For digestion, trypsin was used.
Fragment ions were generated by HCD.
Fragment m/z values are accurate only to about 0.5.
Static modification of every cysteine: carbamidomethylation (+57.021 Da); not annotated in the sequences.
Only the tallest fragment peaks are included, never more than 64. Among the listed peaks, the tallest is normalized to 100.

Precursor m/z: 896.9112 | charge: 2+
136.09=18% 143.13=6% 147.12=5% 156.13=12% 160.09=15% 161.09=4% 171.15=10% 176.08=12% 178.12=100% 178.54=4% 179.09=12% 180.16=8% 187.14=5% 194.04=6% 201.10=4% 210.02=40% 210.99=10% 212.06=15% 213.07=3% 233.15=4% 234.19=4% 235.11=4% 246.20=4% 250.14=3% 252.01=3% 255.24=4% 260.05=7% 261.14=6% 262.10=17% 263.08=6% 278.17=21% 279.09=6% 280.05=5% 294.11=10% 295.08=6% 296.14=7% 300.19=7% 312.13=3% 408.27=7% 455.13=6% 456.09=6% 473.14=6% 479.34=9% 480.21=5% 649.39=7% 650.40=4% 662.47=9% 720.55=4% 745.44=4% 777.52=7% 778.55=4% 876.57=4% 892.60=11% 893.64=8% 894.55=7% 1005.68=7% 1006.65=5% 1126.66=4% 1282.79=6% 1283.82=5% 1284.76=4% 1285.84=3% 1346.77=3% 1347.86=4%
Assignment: unassigned
Precursor neutral mass: 1791.808 Da